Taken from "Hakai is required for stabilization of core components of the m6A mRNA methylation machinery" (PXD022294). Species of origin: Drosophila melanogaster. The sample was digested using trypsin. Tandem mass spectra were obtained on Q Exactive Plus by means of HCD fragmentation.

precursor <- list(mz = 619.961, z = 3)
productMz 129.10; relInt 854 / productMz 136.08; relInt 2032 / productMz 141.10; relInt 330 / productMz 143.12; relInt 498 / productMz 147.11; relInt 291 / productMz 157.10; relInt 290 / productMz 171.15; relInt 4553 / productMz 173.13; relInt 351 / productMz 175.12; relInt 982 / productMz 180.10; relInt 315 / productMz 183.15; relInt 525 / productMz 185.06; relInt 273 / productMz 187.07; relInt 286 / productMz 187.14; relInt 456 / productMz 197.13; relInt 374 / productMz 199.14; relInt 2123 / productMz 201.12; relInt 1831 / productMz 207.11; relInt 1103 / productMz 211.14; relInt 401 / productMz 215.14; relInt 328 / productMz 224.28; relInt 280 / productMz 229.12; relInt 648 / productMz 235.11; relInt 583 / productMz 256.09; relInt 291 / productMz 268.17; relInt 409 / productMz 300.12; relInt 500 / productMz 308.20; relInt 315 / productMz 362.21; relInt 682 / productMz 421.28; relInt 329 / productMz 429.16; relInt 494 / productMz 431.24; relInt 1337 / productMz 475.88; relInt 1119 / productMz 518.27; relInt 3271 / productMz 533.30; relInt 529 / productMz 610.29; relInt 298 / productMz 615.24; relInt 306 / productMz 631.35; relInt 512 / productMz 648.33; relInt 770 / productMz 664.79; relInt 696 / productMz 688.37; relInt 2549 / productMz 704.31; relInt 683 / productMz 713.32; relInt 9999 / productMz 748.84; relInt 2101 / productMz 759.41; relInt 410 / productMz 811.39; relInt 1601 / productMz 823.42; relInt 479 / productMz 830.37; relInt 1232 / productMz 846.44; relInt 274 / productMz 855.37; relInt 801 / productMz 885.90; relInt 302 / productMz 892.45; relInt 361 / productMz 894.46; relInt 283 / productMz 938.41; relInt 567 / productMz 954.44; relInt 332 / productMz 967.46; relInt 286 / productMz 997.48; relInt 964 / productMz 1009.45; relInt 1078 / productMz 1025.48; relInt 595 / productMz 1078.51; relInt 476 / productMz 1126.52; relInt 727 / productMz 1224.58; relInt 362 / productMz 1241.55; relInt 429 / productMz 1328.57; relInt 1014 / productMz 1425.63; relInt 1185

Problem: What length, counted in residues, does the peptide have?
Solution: Number of residues: 15.

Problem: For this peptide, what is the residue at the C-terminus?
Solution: Arginine, R.

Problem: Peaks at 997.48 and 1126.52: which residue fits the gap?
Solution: A residue mass of 129.04, that of glutamate (E), matches the observed gap of 129.04.

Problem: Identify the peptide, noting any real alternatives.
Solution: VVYAPSDEWYDETKR 99%

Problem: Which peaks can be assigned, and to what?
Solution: 175.12 is y1, 533.30 is y4, 648.33 is y5, 811.39 is y6, 997.48 is y7, 1126.52 is y8, 1241.55 is y9, 1328.57 is y10, 664.79 is y10(2+), 1425.63 is y11, 713.32 is y11(2+), 748.84 is y12(2+), 830.37 is y13(2+), 199.14 is b2, 362.21 is b3, 704.31 is y11-H2O(2+), 171.15 is a2, 207.11 is internal-YA-CO, 235.11 is internal-YA, 300.12 is internal-PSD, 429.16 is internal-PSDE, 615.24 is internal-PSDEW, 136.08 is immonium Y
Looks chimeric with: LPPISADEADSAGISGAQR, charge 3, m/z 618.98; its peaks: 211.14 is b2, 308.20 is b3, 421.28 is b4, 431.24 is y4, 518.27 is y5, 631.35 is y6, 688.37 is y7, 759.41 is y8, 823.42 is b8, 846.44 is y9, 894.46 is b9, 1224.58 is b13